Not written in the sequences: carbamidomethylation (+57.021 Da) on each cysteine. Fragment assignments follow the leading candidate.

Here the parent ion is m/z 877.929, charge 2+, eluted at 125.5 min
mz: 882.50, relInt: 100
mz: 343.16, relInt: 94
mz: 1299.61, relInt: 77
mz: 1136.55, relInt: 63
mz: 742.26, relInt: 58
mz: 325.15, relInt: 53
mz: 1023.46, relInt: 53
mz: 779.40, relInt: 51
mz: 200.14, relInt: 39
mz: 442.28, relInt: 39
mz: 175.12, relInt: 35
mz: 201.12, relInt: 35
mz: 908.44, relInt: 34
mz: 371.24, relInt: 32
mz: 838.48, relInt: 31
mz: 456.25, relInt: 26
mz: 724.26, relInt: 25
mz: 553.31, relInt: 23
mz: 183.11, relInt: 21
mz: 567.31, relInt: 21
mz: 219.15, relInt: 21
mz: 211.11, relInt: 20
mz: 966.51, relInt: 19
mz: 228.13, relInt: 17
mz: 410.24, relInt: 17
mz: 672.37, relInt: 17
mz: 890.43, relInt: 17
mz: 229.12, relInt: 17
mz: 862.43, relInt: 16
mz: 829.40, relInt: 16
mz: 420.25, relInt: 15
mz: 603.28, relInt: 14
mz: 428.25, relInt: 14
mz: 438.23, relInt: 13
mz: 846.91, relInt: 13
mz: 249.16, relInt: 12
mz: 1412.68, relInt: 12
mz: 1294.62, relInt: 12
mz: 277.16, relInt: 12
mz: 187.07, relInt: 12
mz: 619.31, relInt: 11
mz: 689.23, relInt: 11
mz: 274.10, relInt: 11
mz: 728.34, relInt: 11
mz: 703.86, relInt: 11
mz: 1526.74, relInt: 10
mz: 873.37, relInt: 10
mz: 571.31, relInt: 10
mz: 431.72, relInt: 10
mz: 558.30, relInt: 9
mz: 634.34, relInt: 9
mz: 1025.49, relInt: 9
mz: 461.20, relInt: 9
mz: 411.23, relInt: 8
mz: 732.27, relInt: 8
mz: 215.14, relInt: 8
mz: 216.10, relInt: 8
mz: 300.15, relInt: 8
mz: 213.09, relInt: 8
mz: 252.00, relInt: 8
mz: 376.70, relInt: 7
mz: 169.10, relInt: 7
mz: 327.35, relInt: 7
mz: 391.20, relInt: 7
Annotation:
* 200.14 = y2-H2O
* 201.12 = a2
* 211.11 = b2-H2O
* 213.09 = PD internal
* 228.13 = NI internal
* 229.12 = b2
* 249.16 = IY-CO internal
* 277.16 = IY internal
* 325.15 = b3-H2O
* 343.16 = b3
* 391.20 = NIY internal
* 420.25 = y4
* 428.25 = a4
* 438.23 = b4-H2O
* 456.25 = b4
* 461.20 = PDFT internal
* 567.31 = y5
* 619.31 = b5
* 779.40 = y7
* 829.40 = b7-H2O
* 890.43 = y8-H2O
* 908.44 = y8
* 1023.46 = y9
* 1136.55 = y10
* 1299.61 = y11
* 1412.68 = y12
* 1526.74 = y13
Assignment: EVNIYLDEPDFTTAK
Assignment confidence: 0.99
Mods: none
Formula: C79H119N17O28
Calculated mass: 1753.8410 Da
Share of listed intensity explained: 53%
Protein: Flagellar P-ring protein (flgI, O67608)
Taxon: Aquifex aeolicus
Measured neutral mass: 1753.843 Da
Stretches of unproven order: E1-V2, P9-D10, T12-K15

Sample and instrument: The analysed material came from Aquifex aeolicus. Conditions of this sample: strain: VF5; material: cells; medium: SME mineral medium with thiosulfate under H2/CO2; time: late exponential phase; extract: total protein extract (5% SDS), S-Trap digestion. Digest: trypsin. Spectra from Q Exactive, fragmentation method HCD.